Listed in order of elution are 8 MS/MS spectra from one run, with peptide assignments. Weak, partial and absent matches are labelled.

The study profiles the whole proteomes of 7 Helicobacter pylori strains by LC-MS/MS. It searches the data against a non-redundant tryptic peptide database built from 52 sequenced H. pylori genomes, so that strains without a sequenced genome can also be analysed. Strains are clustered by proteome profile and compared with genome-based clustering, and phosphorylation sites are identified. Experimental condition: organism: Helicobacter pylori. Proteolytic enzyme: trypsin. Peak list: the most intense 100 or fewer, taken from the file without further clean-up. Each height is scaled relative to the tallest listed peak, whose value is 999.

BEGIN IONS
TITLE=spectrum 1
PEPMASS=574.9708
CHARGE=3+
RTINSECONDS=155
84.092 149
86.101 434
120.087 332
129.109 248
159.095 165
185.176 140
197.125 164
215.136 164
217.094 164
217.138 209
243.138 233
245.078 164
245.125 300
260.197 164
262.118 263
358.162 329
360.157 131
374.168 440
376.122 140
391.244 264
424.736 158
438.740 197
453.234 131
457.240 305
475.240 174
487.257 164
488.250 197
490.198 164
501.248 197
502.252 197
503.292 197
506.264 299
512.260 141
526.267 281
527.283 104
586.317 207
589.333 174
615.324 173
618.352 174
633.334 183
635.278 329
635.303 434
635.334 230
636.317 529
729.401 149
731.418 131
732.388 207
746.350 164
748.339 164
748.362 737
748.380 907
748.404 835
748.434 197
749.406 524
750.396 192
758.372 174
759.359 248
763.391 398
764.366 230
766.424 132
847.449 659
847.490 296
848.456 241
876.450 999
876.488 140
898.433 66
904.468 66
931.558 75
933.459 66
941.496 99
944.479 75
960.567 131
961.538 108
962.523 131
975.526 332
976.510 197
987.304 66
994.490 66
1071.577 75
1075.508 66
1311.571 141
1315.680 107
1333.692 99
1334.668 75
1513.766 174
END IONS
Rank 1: FNKPFELVLEDMLK (secure)
Labelled peaks: y4-NH3^2+ (245.125); y2 (260.197); b2 (262.118); internal-LED (358.162); internal-DML (360.157); internal-PFE (374.168); y3 (391.244); b7^2+ (438.740); b4 (487.257); y4-H2O (488.250); y4 (506.264); y5 (635.303); y12^2+ (731.418); b6-NH3 (746.350); y6 (748.380); b6 (763.391); y7 (847.449); y7 isotope (848.456); b7 (876.450); b8 (975.526); b9-NH3 (1071.577); b11-NH3 (1315.680); y11 (1333.692)

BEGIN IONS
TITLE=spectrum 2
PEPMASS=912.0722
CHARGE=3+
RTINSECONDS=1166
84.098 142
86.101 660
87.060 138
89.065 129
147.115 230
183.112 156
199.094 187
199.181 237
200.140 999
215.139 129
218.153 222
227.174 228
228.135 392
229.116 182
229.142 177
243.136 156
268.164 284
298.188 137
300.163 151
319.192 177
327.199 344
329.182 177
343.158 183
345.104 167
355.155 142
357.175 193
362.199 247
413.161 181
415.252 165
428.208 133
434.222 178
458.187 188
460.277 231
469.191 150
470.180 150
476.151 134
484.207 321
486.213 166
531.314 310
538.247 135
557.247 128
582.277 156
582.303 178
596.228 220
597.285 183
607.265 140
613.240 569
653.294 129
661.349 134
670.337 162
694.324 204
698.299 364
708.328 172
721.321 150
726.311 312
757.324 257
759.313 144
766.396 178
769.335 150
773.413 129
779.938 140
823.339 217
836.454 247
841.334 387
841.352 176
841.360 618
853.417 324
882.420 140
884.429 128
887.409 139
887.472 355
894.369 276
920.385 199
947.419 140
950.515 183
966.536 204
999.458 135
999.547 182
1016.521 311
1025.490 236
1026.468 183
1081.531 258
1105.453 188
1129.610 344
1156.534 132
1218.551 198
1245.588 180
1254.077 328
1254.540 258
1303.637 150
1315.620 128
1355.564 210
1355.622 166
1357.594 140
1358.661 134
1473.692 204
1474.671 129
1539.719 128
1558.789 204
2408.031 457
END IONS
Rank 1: NLVGGEDFFTDLAHLNAYC[Carbamidomethyl]YDATK (secure)
Labelled peaks: y1 (147.115); a2 (200.140); b2 (228.135); y3 (319.192); b3 (327.199); y4 (434.222); y5 (597.285); y6 (757.324); y7 (920.385); y17^2+ (1025.490); y9 (1105.453); y10 (1218.551); y22^2+ (1254.077); y11 (1355.622); y13 (1539.719); y21 (2408.031)

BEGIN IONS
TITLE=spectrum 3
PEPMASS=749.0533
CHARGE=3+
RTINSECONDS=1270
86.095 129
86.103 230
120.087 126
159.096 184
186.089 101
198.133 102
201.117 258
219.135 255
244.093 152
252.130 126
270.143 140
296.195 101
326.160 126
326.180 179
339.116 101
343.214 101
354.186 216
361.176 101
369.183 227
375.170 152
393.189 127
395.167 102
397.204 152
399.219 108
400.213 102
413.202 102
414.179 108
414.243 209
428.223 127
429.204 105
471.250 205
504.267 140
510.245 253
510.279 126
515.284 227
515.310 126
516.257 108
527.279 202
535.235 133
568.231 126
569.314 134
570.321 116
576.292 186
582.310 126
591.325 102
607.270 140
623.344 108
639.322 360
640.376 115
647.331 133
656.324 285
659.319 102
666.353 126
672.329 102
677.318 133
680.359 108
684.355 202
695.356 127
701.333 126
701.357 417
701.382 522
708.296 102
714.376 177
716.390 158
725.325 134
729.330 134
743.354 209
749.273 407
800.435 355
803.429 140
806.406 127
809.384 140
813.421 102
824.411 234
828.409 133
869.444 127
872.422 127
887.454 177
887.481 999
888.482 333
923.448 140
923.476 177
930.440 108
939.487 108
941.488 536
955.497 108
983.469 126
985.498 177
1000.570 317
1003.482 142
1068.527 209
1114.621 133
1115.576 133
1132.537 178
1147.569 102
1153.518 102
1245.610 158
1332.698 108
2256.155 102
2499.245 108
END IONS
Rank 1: LPSKEELMGM[Oxidation]LLSVWTAPAR (probable); LPSKEELM[Oxidation]GMLLSVWTAPAR (outside chance)
Labelled peaks (best match): imm L/I (86.095); internal-TAP (270.143); y3-NH3 (326.180); y3 (343.214); b7^2+ (399.219); y4 (414.243); y5 (515.284); b6-H2O (666.353); b6 (684.355); y6 (701.382); b13-H2O^2+ (714.376); y7 (800.435); y8-H2O (869.444); y8 (887.481); y8 isotope (888.482); b9 (985.498); y9 (1000.570); b10 (1132.537); b11 (1245.610)

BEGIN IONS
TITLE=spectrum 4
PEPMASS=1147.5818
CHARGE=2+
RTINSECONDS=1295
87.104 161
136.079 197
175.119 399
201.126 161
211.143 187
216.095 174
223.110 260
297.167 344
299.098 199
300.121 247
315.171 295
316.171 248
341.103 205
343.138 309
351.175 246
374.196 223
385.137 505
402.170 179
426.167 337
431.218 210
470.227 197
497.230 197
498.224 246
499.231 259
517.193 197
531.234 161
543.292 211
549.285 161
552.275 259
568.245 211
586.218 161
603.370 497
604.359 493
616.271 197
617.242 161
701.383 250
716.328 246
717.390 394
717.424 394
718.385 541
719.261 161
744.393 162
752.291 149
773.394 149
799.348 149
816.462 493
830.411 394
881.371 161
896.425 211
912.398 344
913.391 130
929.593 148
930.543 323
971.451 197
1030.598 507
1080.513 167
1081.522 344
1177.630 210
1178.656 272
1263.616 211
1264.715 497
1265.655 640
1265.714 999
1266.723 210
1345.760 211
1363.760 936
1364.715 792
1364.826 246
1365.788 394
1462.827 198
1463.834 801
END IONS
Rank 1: LNSAEDNSVVSFTLVNPFALR as its M+1 isotope (probable); LNSAEDDSVVSFTLVNPFALR (outside chance)
Labelled peaks (best match): y1 (175.119); b3 (315.171); b5-H2O (497.230); b5-NH3 (498.224); y5 (603.370); y6 (717.390); y7 (816.462); b9-H2O (912.398); y9 (1030.598); y11 (1264.715); y11 isotope (1265.714); y11 2nd isotope (1266.723); y12-H2O (1345.760); y12 (1363.760); y13 (1462.827); y13 isotope (1463.834)

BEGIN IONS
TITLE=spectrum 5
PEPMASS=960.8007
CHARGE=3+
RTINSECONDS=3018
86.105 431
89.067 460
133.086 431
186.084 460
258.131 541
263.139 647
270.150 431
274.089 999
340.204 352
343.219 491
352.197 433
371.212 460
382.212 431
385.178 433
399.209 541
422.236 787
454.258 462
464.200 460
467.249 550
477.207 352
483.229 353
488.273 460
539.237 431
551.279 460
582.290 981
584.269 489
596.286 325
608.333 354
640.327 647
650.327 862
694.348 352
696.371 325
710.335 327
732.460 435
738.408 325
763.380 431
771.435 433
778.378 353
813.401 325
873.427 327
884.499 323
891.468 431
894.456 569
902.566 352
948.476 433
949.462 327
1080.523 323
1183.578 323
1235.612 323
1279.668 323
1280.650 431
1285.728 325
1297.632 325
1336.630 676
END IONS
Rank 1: AWGLSSTPGNVVDIFGPSFNAINEM[Oxidation]IK (uncertain)
Labelled peaks: y6^2+ (382.212); y11^2+ (640.327); y5 (650.327); y8 (948.476); y20-H2O^2+ (1080.523); y22^2+ (1183.578); y12 (1336.630)

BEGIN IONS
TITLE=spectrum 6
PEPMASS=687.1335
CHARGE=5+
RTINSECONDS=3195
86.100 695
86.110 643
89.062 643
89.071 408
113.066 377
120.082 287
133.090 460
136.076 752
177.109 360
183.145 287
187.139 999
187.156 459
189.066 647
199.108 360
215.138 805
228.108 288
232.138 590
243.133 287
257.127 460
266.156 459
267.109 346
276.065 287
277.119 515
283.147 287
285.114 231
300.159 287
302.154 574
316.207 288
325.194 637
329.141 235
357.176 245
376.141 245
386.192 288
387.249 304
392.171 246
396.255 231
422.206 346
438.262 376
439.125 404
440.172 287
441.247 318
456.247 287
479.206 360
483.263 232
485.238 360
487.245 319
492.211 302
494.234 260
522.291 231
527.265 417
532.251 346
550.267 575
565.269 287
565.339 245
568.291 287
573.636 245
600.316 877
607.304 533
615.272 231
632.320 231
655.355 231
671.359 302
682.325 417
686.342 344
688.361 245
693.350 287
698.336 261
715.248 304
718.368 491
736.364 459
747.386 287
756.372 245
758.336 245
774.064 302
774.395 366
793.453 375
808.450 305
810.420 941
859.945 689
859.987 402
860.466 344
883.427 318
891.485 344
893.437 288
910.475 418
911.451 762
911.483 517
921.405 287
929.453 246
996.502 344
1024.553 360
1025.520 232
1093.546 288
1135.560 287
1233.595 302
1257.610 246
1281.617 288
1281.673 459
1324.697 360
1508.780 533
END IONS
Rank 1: GMILGQALDC[Carbamidomethyl]YFENTPLNLEQLTFLHEHK (probable)
Labelled peaks: imm F (120.082); imm Y (136.076); b2 (189.066); b3 (302.154); internal-NLE (357.176); internal-DC[Carbamidomethyl]Y (439.125); y7^2+ (456.247); internal-FENT (492.211); y4-H2O (532.251); y4 (550.267); y9-NH3^2+ (568.291); y14^3+ (573.636); b6 (600.316); y10-H2O^2+ (632.320); b7 (671.359); y6 (810.420); y14^2+ (859.945); y21^3+ (883.427); y15^2+ (910.475); y7 (911.483); y8 (1024.553); y10 (1281.673); y12 (1508.780)

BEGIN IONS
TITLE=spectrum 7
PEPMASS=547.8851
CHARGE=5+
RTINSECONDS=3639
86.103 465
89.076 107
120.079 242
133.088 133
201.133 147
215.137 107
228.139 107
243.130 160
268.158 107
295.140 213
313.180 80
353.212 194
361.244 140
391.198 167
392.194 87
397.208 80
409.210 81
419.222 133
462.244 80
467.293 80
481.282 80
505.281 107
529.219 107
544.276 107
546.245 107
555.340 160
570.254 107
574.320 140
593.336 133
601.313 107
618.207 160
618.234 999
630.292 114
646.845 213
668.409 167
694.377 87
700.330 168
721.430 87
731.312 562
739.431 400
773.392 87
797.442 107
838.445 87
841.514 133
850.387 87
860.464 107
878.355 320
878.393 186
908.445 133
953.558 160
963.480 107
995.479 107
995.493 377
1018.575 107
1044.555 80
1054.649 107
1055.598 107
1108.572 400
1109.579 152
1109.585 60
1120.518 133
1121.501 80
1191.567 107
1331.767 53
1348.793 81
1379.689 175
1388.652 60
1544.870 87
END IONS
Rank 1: REGC[Carbamidomethyl]DLFIEAPVFFTTIALGHTIK (probable)
Labelled peaks: imm F (120.079); y3 (361.244); internal-EAPV (397.208); y4-NH3 (481.282); b5 (618.234); y6 (668.409); y7-H2O (721.430); b6 (731.312); y7 (739.431); a7 (850.387); b7 (878.393); b9 (1120.518); b10 (1191.567); y14 (1544.870)

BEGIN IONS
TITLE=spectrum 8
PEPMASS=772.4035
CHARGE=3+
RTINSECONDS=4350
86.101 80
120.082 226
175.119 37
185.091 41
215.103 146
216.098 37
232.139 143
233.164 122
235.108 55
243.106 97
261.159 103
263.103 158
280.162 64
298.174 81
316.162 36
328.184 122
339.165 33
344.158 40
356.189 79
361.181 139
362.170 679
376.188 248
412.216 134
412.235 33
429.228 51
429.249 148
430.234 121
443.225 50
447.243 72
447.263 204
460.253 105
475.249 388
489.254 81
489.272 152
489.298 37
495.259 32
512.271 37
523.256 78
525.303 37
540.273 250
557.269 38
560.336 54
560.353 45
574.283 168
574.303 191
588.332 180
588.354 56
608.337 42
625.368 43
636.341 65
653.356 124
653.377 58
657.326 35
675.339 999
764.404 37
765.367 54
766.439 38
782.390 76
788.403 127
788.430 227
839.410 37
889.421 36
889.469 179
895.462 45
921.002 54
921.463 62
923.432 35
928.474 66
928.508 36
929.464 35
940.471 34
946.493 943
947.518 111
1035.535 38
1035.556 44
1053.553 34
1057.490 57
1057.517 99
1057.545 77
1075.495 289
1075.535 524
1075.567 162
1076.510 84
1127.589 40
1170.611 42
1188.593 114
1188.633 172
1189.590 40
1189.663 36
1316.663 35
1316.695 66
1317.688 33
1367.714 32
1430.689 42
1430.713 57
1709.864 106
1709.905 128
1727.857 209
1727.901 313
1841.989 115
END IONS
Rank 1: VDFILPSLNQLEGTITNVEGR (uncertain); VDFILPSLNQIEGTITNVEGR (uncertain)
Labelled peaks (best match): imm F (120.082); y1 (175.119); internal-PS (185.091); b2 (215.103); internal-TN (216.098); y2 (232.139); internal-FI-CO (233.164); internal-DF-CO (235.108); internal-NQ (243.106); internal-FI (261.159); internal-DF (263.103); internal-LPS-H2O (280.162); internal-LPS (298.174); b3-H2O (344.158); internal-LNQ (356.189); y3 (361.181); b3 (362.170); internal-DFI (376.188); internal-PSLN (412.216); y4-NH3 (443.225); a4 (447.263); y4 (460.253); b4 (475.249); internal-DFIL (489.272); internal-PSLNQ (540.273); y5-NH3 (557.269); y5 (574.303); b5 (588.332); internal-PSLNQL (653.356); y6-H2O (657.326); y6 (675.339); y7 (788.430); y8 (889.469); y17^2+ (921.002); y9-H2O (928.474); y9-NH3 (929.464); y9 (946.493); y10-H2O (1057.517); y10 (1075.535); b10 (1127.589); y11-H2O (1170.611); y11 (1188.633); y12 (1316.695); y12 isotope (1317.688); y13 (1430.713); y16-H2O (1709.864); y16 (1727.901)